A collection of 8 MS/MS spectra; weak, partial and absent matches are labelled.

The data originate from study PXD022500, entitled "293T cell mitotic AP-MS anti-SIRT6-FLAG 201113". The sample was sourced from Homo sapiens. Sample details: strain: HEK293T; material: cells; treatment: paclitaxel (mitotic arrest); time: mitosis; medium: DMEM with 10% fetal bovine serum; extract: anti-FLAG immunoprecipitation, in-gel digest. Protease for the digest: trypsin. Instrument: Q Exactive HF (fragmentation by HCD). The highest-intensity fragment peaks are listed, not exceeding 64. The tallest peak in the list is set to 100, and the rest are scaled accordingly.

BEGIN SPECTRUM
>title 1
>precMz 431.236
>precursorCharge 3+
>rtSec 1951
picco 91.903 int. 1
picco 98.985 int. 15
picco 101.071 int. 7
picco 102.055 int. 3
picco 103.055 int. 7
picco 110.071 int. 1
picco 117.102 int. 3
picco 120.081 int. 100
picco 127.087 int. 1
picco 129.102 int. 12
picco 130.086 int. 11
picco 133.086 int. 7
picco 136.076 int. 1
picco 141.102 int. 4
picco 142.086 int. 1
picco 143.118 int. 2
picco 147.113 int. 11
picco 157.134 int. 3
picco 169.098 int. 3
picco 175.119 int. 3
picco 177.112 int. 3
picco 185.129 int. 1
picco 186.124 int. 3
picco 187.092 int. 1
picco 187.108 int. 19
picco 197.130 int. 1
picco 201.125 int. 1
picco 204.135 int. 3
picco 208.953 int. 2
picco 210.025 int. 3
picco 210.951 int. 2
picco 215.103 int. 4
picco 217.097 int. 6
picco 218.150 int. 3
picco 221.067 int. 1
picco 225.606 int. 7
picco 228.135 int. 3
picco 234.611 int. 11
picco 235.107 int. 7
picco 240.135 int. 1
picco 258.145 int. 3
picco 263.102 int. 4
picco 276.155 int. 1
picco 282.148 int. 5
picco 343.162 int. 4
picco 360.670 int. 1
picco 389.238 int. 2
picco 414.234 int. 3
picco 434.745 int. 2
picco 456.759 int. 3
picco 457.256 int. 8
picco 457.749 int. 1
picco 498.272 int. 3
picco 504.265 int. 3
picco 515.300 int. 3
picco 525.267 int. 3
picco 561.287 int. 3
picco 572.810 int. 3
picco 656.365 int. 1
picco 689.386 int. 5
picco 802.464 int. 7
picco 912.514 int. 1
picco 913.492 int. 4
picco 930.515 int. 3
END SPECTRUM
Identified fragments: 101.07 = Imm-Q, 102.06 = Imm-E, 120.08 = Imm-F, 129.10 = y1-H2O, 130.09 = y1-NH3, 147.11 = y1, 187.11 = DV-CO internal, 215.10 = DV internal, 228.14 = VQ internal, 235.11 = a2, 258.15 = y2-H2O, 263.10 = b2, 276.16 = y2, 343.16 = DVQ internal, 389.24 = y3, 414.23 = LK(cam)D internal, 456.76 = y7-H2O²⁺, 457.26 = y7-NH3²⁺, 504.27 = y4, 515.30 = y8²⁺, 572.81 = y9²⁺, 689.39 = y5, 802.46 = y6, 912.51 = y7-H2O, 913.49 = y7-NH3, 930.52 = y7
Hits: {"FDVQLK(cam)DLEK": "45%", "FDVQLKD(cam)LEK": "25%", "other": "30%"}
Precursor neutral mass: 1290.686 Da

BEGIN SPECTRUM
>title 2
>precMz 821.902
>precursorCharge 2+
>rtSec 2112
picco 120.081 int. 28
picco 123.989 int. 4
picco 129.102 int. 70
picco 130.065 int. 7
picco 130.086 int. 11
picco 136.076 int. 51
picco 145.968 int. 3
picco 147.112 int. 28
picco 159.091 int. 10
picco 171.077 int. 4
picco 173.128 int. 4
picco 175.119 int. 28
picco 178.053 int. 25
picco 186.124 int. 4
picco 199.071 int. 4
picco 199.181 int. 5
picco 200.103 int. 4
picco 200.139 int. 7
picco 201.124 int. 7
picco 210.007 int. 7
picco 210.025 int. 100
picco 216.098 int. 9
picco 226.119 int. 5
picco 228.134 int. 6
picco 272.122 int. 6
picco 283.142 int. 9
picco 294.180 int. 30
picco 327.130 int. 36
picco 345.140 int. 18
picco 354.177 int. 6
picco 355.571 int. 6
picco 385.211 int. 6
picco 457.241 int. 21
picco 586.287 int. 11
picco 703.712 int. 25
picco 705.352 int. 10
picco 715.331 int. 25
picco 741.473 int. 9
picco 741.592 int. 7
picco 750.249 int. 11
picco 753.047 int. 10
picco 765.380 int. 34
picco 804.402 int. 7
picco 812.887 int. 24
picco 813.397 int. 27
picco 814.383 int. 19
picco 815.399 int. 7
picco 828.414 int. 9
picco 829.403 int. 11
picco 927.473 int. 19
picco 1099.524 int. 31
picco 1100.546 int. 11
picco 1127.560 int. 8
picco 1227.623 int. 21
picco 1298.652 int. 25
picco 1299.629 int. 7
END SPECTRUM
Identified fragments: 120.08 = Imm-F, 129.10 = y1-H2O, 130.09 = y1-NH3, 136.08 = Imm-Y, 147.11 = y1, 199.07 = b2-H2O, 200.10 = QA internal, 200.14 = AK internal, 216.10 = SQ internal, 272.12 = D(cam)V internal, 294.18 = y2, 327.13 = b3-H2O, 345.14 = b3, 457.24 = y3, 586.29 = y4, 705.35 = y11-NH3²⁺, 715.33 = y5, 812.89 = p-H2O²⁺, 813.40 = p-NH3²⁺, 815.40 = b7, 828.41 = y6, 927.47 = y7, 1099.52 = y8, 1227.62 = y9, 1298.65 = y10
Hits: {"ESQAKD(cam)VIEEYFK": "70%", "other": "30%"}
Precursor neutral mass: 1641.789 Da

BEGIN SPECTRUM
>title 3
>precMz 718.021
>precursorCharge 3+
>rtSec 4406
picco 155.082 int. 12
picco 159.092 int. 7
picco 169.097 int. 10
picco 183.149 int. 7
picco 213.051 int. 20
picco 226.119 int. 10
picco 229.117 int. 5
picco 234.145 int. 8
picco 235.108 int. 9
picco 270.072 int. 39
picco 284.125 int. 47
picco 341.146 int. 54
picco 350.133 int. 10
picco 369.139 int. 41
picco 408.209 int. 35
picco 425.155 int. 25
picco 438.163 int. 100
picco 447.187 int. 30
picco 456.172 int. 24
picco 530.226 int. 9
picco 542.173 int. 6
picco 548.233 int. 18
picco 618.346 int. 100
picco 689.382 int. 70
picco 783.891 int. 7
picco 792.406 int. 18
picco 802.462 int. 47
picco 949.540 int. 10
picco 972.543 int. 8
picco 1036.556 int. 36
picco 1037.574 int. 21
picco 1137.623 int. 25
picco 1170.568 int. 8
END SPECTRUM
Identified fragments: 155.08 = PG internal, 169.10 = AP internal, 213.05 = b2, 234.15 = y2, 235.11 = SF internal, 270.07 = b3, 284.13 = PGE internal, 341.15 = a4, 350.13 = GEY internal, 369.14 = b4, 408.21 = y4, 438.16 = b5-H2O, 447.19 = PGEY internal, 456.17 = b5, 548.23 = PGEYT internal, 618.35 = y6, 689.38 = y7, 783.89 = y15-NH3²⁺, 792.41 = y15²⁺, 802.46 = y8, 949.54 = y9, 1137.62 = y11
Hits: {"D(-h2o)DGVSIPGEYTSFLAPISSSK": "45%", "DD(-h2o)GVSIPGEYTSFLAPISSSK": "45%"}
Protein match: Protein arginine N-methyltransferase 5 (PRMT5, O14744); Precursor neutral mass: 2151.041 Da

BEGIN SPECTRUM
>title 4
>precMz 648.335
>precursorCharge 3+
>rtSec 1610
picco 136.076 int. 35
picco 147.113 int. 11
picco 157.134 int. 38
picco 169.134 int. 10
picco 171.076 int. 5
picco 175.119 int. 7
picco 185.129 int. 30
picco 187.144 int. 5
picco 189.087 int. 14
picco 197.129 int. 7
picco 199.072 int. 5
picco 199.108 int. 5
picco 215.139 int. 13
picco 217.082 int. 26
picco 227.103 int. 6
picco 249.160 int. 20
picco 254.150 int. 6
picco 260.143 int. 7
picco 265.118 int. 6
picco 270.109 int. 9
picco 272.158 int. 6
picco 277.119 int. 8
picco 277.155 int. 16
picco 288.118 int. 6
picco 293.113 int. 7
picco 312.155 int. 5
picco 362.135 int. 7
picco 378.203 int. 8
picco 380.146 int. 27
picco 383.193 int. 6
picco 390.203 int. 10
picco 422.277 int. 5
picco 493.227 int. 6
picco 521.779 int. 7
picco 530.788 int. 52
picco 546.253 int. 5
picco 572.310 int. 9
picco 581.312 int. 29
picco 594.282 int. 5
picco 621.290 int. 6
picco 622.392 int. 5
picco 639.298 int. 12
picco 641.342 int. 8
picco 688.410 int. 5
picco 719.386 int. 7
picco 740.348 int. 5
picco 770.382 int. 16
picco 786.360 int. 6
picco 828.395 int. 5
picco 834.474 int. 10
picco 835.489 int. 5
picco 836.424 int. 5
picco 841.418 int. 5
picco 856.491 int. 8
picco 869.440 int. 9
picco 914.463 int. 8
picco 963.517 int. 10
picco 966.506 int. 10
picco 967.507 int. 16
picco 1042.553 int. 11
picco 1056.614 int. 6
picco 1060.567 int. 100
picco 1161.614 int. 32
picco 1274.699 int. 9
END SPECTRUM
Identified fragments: 136.08 = Imm-Y, 147.11 = y1, 157.13 = a2, 185.13 = b2, 254.15 = b3-H2O, 272.16 = b3, 383.19 = b4-H2O, 422.28 = y3, 546.25 = b5-H2O, 622.39 = y5, 836.42 = y13²⁺
Hits: {"LASEYLTPEEM(cam)VTFKK": "20%", "LASEYLTPEE(cam)MVTFKK": "10%", "LASEYLTPE(cam)EMVTFKK": "5%", "other": "65%"}
Precursor neutral mass: 1941.983 Da

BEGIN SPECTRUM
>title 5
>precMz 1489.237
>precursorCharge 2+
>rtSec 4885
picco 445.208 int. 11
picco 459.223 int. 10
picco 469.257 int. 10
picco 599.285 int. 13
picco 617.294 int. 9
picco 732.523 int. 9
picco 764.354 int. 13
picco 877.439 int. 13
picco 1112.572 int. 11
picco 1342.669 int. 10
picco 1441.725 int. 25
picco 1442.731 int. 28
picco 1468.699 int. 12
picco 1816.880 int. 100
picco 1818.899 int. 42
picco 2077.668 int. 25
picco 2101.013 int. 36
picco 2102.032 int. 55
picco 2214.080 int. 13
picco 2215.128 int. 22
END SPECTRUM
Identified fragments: 445.21 = b4, 459.22 = PPYT internal, 469.26 = y3, 599.29 = b6-H2O, 617.29 = b6, 764.35 = b7, 877.44 = b8, 1112.57 = y8, 1342.67 = y10, 1441.73 = y11, 1442.73 = y11 13C, 1816.88 = y14, 2101.01 = y17, 2102.03 = y17 13C, 2214.08 = y18
Hits: {"SPPYTAFLGNLPYDVTEESIK(cam)EFFR": "20%", "SPPYTAFLGNLPYDVTEE(cam)SIKEFFR": "10%", "SPPYTAFLGNLPYDVTEESIKE(cam)FFR": "10%", "other": "60%"}
Precursor neutral mass: 2976.459 Da

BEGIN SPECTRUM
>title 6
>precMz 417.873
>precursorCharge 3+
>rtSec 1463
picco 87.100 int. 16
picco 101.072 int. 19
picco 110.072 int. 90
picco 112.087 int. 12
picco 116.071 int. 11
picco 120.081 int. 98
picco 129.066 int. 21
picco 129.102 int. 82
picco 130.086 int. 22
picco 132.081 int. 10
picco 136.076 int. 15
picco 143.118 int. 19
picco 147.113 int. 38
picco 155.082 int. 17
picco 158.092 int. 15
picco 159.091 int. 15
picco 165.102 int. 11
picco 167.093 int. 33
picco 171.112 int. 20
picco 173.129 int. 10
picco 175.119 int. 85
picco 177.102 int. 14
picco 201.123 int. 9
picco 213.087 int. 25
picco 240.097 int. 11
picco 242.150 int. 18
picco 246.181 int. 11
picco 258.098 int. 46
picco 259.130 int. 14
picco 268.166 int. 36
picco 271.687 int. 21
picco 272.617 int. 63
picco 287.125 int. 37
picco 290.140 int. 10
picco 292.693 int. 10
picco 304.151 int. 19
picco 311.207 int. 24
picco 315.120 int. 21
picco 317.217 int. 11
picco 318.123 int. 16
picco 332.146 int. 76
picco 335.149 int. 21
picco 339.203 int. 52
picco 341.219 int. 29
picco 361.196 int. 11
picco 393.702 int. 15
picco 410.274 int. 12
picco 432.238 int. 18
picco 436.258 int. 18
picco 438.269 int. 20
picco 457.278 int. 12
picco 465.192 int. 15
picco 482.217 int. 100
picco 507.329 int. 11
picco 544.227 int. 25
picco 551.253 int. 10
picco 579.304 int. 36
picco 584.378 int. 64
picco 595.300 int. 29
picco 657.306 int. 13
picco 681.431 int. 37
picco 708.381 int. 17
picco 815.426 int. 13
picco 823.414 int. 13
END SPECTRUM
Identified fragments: 110.07 = Imm-H, 112.09 = Imm-R-NH3, 120.08 = Imm-F, 158.09 = y1-NH3, 175.12 = y1, 272.62 = b4²⁺, 304.15 = a2, 318.12 = y2-NH3, 332.15 = b2, 335.15 = y2, 465.19 = y3-NH3, 482.22 = y3, 544.23 = b4, 595.30 = y4, 657.31 = b5, 708.38 = y5, 823.41 = y6
Hits: {"HH(cam)PDLIFC(cam)R": "35%", "H(cam)HPDLIFC(cam)R": "20%", "(cam)-HHPDLIFC(cam)R": "20%", "other": "25%"}
Precursor neutral mass: 1250.597 Da

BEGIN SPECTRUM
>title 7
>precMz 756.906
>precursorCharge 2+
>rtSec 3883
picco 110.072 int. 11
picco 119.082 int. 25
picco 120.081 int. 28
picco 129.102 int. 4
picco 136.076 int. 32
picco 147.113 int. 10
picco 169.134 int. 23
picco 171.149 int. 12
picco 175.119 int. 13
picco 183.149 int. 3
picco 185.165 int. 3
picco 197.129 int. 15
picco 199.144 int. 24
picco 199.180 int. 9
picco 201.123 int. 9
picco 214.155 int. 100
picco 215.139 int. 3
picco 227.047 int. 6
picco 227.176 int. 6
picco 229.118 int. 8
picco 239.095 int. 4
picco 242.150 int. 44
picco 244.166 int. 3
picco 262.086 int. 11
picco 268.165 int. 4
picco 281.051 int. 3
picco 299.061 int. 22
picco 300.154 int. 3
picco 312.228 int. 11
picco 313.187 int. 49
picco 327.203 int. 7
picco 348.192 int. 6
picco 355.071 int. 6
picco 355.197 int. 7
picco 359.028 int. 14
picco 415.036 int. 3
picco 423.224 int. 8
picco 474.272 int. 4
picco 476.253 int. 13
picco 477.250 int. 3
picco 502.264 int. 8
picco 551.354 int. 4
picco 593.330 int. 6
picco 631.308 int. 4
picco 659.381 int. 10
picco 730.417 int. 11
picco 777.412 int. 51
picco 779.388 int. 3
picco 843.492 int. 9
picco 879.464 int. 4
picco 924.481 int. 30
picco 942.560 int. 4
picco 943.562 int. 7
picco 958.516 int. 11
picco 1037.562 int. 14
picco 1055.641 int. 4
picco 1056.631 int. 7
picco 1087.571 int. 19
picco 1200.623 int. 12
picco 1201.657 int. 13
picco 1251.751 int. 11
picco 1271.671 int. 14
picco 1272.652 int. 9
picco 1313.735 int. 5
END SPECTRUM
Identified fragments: 120.08 = Imm-F, 129.10 = y1-H2O, 136.08 = Imm-Y, 147.11 = y1, 214.16 = a2, 242.15 = b2, 313.19 = b3, 348.19 = IAY internal, 355.20 = PSGL internal, 423.22 = y3, 476.25 = b4, 502.26 = PSGLF internal, 593.33 = y5, 631.31 = PSGLFE internal, 777.41 = y7, 924.48 = y8, 1037.56 = y9, 1200.62 = y10, 1271.67 = y11
Hits: {"(cam)-AIAYLFPSGLFEK": "70%", "other": "30%"}
Precursor neutral mass: 1511.797 Da

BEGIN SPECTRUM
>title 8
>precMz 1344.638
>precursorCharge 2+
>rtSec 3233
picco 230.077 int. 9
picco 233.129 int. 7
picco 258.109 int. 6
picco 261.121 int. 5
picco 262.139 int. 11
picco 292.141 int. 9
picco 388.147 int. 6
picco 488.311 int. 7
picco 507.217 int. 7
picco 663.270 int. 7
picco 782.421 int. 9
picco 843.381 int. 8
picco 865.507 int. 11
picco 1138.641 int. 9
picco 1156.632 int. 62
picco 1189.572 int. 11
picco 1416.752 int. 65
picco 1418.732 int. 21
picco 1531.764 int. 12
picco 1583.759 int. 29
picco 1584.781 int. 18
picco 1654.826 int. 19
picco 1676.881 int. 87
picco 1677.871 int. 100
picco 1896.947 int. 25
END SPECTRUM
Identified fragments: 230.08 = b2, 233.13 = YP-CO internal, 258.11 = QE internal, 261.12 = YP internal, 262.14 = y2, 292.14 = PH(cam) internal, 388.15 = b4, 488.31 = y4, 663.27 = b6, 782.42 = PH(cam)TLYL internal, 865.51 = y7, 1138.64 = y9-H2O, 1156.63 = y9, 1416.75 = y11, 1676.88 = y13, 1677.87 = y13 13C, 1896.95 = y15
Hits: {"NDTGFQEGYPYPYPH(cam)TLYLLDK": "40%", "other": "60%"}
Precursor neutral mass: 2687.261 Da